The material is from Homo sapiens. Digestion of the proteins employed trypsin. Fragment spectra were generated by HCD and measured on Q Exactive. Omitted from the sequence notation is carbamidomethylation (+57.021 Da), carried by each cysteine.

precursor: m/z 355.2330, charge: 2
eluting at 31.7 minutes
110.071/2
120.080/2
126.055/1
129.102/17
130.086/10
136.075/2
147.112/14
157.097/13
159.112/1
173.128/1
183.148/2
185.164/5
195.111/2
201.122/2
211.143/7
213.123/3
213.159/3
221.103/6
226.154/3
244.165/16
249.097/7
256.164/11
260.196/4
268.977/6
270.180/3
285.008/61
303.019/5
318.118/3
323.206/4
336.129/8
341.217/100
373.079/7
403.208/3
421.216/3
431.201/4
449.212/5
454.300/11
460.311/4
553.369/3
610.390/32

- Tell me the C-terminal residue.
  Lysine, symbol K.

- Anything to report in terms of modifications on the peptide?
  None to report.

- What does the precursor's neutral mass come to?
  708.451 Da = 2 × (m/z − 1.00728).

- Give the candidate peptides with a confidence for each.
  VGVIPPK - 0.99

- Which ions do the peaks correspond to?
  a2 129.102, y1-NH3 130.086, y1 147.112, b2 157.097, internal-IP-CO 183.148, internal-VI-CO 185.164, internal-PP 195.111, internal-IP 211.143, internal-VI 213.159, y2-H2O 226.154, y2 244.165, b3 256.164, internal-GVI 270.180, y3-H2O 323.206, y3 341.217, y4 454.300, y5 553.369, y6 610.390

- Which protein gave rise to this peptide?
  Ubiquitin carboxyl-terminal hydrolase 12 (USP12, O75317), residues 98 to 104 (not unique: other genes encoding it, 1).

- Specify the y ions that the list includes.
  y1, y2, y3, y4, y5 and y6.

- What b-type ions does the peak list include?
  b2 and b3.

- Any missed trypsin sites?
  No missed cleavages.